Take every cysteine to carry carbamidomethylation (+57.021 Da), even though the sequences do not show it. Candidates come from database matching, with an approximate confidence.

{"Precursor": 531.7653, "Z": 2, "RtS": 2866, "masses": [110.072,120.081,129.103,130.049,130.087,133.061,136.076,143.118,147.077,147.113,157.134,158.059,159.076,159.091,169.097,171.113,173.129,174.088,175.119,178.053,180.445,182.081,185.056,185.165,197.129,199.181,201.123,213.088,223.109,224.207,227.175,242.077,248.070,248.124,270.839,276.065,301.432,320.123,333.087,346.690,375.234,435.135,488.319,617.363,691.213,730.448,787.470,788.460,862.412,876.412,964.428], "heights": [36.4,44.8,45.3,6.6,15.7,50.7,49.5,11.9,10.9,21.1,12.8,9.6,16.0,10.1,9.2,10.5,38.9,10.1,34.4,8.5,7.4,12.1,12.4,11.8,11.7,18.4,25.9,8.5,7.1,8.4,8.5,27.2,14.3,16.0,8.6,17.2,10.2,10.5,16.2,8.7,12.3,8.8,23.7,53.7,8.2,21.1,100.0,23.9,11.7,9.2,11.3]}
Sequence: DCGLELSIR 0.99
Calculated monoisotopic mass: 1061.5175 Da; Mass error: -1.4 ppm; Matched intensity: 29%; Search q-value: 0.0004; Protein's organism: Danio rerio; Order not shown by the fragments: D1-C2, S7-I8
What each peak is: 175.119 [y1]; 248.070 [a2]; 276.065 [b2]; 333.087 [b3]; 375.234 [y3]; 488.319 [y4]; 617.363 [y5]; 730.448 [y6]; 787.470 [y7]

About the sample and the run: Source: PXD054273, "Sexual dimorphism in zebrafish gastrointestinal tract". The sample was sourced from Danio rerio. Sample details: material: gastrointestinal tract. Enzymatic digestion was performed using trypsin. Spectra were acquired by HCD fragmentation; the instrument was Q Exactive HF.